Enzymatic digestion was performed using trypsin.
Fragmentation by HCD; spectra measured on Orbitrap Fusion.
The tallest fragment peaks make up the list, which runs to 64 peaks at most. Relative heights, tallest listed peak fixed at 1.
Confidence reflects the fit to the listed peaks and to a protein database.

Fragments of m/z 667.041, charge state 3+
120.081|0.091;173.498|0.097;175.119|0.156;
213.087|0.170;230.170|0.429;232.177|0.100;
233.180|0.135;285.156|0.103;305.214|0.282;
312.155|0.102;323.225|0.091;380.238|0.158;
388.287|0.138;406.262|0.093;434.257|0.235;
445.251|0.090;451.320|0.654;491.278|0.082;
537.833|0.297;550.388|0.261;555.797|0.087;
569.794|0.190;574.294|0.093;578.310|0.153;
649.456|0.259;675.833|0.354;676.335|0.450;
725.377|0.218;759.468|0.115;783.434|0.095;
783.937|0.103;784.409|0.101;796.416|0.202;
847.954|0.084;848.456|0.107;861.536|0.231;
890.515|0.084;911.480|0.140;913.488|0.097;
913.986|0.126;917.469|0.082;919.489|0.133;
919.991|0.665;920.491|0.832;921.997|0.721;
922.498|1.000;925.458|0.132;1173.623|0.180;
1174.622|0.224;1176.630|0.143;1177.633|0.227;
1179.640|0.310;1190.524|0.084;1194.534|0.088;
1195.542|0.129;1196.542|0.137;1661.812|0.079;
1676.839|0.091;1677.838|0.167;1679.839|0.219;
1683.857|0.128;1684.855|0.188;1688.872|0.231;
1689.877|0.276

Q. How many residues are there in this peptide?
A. 13 residues in total.

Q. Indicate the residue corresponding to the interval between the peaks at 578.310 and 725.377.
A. That is a gap of 147.067, so it matches phenylalanine (F) (residue mass 147.068).

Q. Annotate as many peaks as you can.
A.
451.32  y1
550.39  y2
649.46  y3
861.54  y5
537.83  y7^2+
783.43  y12^2+
434.26  b1
491.28  b2
578.31  b3
725.38  b4
796.42  b5
925.46  b6
569.79  b8^2+
675.83  b10^2+
406.26  a1
312.16  int. PDV
120.08  imm(F)
305.21  intact tag
676.34  b10^2+ isotope
783.94  y12^2+ isotope

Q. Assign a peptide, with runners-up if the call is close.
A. [+304.2071]-EGSFAEGRPDVVK[+304.2071] (very strong, 99%)